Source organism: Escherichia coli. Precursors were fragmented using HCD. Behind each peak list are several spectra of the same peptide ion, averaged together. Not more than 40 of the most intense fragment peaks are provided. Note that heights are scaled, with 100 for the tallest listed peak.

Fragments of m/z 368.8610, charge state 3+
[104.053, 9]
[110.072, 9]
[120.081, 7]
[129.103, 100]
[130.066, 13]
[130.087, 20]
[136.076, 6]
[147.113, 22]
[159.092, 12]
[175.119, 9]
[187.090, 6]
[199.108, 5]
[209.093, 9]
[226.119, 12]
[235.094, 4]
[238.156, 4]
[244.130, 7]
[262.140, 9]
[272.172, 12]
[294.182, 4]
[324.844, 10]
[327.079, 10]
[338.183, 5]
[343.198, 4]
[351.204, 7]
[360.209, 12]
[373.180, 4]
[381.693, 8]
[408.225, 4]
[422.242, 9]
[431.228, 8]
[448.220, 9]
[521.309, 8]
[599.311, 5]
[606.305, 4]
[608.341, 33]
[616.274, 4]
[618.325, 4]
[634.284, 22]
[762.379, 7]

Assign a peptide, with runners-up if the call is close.
  DKVKGEWDK (secure)

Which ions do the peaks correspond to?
{"147.11": "y1 +K", "262.14": "y2 +D", "448.22": "y3 +W", "634.28": "y5 +GE", "762.38": "y6 +K", "381.69": "y6++", "431.23": "y7++ +V", "244.13": "b2 +DK", "343.20": "b3 +V", "129.10": "y1-H2O", "130.09": "y1-NH3", "616.27": "y5-H2O", "373.18": "y6-NH3++", "226.12": "b2-H2O", "159.09": "W immonium"}